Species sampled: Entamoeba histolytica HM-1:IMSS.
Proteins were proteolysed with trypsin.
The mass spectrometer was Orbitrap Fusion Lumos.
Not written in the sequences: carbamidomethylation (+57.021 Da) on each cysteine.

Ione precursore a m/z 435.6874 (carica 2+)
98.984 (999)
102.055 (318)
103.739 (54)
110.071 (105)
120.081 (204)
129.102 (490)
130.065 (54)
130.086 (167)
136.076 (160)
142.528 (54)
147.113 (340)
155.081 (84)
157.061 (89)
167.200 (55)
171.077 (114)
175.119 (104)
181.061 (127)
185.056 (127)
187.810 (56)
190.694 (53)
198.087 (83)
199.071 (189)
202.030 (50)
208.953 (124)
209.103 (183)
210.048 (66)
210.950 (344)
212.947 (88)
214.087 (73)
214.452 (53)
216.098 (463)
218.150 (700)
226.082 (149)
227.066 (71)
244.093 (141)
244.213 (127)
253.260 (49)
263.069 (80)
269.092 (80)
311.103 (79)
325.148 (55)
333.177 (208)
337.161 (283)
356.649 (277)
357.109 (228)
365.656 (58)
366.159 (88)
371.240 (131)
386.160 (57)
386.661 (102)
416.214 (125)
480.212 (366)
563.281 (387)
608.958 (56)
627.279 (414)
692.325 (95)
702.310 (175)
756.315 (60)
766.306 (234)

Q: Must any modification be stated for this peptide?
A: Yes. Modification entry: oxidation on M4.

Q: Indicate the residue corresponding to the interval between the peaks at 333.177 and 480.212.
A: Here the gap is 147.035, a match for methionine (M) with oxidation with its residue mass of 147.035.

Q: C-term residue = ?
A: K = lysine.

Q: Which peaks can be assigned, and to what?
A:
y2: 218.150
y1-H2O: 129.102
a2: 216.098
y5: 627.279
y5-CH4SO: 563.281
y4: 480.212
y1: 147.113
E immonium: 102.055
y3: 333.177
F immonium: 120.081
y1-NH3: 130.086
b2-H2O: 226.082
b2: 244.093
y4-CH4SO: 416.214
y6-CH4SO: 692.325
b2-NH3: 227.066
y6: 756.315

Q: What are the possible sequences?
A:
1. NEFM[+15.9949]DAK: confident, 99%

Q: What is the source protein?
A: Alpha-NAC protein, putative (EHI_083250, C4M758), residues 129 to 135.

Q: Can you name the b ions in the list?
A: b2.

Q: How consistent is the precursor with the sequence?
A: By calculation the m/z is 435.6867, which means an error of +1.5 ppm.